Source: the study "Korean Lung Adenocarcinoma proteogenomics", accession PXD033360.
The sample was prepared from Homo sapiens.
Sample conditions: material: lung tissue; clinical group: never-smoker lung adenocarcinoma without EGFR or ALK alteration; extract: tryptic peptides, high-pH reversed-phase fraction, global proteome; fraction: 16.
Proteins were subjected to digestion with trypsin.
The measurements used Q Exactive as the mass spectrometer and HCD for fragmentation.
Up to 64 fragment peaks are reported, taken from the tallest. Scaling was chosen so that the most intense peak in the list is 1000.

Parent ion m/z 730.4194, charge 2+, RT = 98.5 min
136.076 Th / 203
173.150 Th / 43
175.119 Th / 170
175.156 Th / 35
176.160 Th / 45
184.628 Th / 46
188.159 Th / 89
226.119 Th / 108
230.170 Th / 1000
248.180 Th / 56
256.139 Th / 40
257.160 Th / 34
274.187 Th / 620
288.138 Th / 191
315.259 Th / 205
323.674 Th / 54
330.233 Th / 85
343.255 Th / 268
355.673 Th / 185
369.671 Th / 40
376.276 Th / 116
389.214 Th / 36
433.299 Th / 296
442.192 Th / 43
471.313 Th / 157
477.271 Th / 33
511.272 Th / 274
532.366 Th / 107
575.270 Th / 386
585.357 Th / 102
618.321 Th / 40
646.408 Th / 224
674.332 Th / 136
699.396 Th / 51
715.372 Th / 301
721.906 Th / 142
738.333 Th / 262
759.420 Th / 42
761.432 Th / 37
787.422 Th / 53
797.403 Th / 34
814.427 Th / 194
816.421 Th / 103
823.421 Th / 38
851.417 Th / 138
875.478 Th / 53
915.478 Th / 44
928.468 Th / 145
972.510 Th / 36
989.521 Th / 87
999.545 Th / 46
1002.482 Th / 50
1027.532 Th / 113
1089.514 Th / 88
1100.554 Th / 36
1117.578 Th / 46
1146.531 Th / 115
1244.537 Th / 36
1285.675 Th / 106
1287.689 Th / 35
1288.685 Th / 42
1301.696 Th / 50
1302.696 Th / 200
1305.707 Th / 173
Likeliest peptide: (tmt)-IQNNDNVGK(tmt)
Confidence: 99%
Elemental formula: C56[13C]8H108N16[15N]2O20
Monoisotopic mass: 1458.8196 Da
Mass error: +3.2 ppm
Explained intensity: 41%
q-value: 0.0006
Protein match: Serine/arginine-rich splicing factor 4 (SRSF4, Q08170)
Location: 277-285
Taxon: Homo sapiens
Measured neutral mass: 1458.824 Da
Fragment ions: {"y1": 376.276, "y2": 433.299, "y3": 532.366, "y4": 646.408, "y5": 761.432, "y6": 875.478, "y7": 989.521, "y8": 1117.578, "b1": 343.255, "b2": 471.313, "b3": 585.357, "b4": 699.396, "b5": 814.427, "b6": 928.468, "b7": 1027.532, "y8-NH3": 1100.554, "b5-NH3": 797.403, "a1": 315.259, "a7": 999.545, "precursor-NH3++": 721.906, "cleaved tag": 230.170}